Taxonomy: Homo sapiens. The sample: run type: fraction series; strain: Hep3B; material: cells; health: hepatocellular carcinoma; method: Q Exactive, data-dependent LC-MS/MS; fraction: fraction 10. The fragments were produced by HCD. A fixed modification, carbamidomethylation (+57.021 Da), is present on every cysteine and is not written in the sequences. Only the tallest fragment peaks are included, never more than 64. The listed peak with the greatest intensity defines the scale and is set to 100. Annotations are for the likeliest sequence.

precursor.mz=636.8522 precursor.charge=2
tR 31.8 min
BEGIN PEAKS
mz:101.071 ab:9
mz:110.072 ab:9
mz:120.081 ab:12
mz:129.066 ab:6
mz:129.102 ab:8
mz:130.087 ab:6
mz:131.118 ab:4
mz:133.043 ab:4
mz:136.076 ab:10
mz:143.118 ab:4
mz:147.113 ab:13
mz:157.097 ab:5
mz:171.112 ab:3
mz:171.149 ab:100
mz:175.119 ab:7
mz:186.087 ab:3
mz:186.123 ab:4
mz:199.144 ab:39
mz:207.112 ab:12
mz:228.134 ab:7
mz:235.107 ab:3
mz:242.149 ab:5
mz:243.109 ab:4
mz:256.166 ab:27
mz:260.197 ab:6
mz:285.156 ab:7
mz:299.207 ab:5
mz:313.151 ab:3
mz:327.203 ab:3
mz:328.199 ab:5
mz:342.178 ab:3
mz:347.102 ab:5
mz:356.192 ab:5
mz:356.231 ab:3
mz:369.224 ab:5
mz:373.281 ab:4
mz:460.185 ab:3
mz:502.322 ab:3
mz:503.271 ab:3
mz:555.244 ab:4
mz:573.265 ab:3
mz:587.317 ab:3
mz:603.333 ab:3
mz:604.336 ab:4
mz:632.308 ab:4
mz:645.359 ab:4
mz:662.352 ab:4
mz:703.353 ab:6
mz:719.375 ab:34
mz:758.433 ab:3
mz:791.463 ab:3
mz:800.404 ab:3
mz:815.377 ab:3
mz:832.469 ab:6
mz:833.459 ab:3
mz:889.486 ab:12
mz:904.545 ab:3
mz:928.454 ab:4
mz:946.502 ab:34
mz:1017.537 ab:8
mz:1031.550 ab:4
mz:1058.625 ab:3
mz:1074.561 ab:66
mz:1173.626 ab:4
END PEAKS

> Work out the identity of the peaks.
ion	m/z
int(GA-CO)	101.07
int(GA)	129.07
y1-H2O	129.10
y1-NH3	130.09
C(cam) immonium	133.04
int(GI-CO)	143.12
y1	147.11
int(VG)	157.10
int(GI)	171.11
a2	171.15
int(GAG)	186.09
b2	199.14
int(VGA)	228.13
int(GAGG)	243.11
b3	256.17
y2	260.20
int(VGAG)	285.16
a4	299.21
b4	327.20
int(GCE)	347.10
y3	373.28
int(IGCE)	460.19
y4	502.32
y12^2	587.32
y5	662.35
y6	719.38
y8	889.49
y9	946.50
y10	1017.54
y11	1074.56
y12	1173.63

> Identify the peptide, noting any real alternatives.
VVGAGGIGCELLK
Match probability: 0.99
Alternatives: none close

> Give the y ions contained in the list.
y1, y2, y3, y4, y5, y6, y8, y9, y10, y11 and y12.